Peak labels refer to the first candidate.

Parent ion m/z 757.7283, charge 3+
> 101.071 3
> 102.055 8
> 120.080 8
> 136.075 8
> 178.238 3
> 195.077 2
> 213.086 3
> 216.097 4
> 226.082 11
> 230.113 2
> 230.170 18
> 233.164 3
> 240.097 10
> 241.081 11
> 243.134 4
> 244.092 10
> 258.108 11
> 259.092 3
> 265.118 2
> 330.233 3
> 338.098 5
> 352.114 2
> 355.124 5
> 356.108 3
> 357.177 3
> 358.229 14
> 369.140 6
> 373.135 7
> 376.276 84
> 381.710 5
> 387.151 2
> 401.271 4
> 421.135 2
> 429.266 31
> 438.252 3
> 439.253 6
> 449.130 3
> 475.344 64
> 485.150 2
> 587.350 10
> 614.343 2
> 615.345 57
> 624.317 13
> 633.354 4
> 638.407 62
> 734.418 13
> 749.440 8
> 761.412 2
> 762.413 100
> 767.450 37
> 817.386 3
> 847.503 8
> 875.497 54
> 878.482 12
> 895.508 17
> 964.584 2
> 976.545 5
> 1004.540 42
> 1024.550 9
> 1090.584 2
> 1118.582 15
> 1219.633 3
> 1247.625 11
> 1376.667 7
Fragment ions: 376.276 is y1, 475.344 is y2, 638.407 is y3, 767.450 is y4, 895.508 is y5, 1024.550 is y6, 358.229 is b1, 429.266 is b2, 615.345 is b3, 762.413 is b4, 875.497 is b5, 1004.540 is b6, 1118.582 is b7, 1247.625 is b8, 1376.667 is b9, 749.440 is y4-H2O, 878.482 is y5-NH3, 439.253 is y5-H2O(2+), 330.233 is a1, 401.271 is a2, 587.350 is a3, 734.418 is a4, 847.503 is a5, 976.545 is a6, 1090.584 is a7, 1219.633 is a8, 216.097 is internal-EN-CO, 226.082 is internal-EN-H2O, 230.113 is internal-EQ-CO, 240.097 is internal-EQ-H2O, 241.081 is internal-EE-H2O, 243.134 is internal-IE, 244.092 is internal-EN, 258.108 is internal-EQ, 259.092 is internal-EE, 355.124 is internal-ENE-H2O, 357.177 is internal-IEN, 369.140 is internal-EEQ-H2O, 373.135 is internal-ENE, 387.151 is internal-EEQ, 101.071 is imm. Q, 102.055 is imm. E, 120.080 is imm. F, 136.075 is imm. Y, 230.170 is cleaved tag
Proposed sequence: [TMT6plex]-QAWFIENEEQEYVK[TMT6plex]
Conf.: 99%
Other possibilities: none close
Elemental formula: C99[13C]8H157N21[15N]2O31; Matched intensity: 93%; Bonds covered: 13 of 13; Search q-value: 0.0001; Observed mass: 2270.163 Da; Order not fixed by the main ion series: none

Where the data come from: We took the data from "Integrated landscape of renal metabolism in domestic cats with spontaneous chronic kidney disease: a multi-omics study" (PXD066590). Species of origin: Felis catus. Digest: trypsin. The instrument was Orbitrap Fusion Lumos.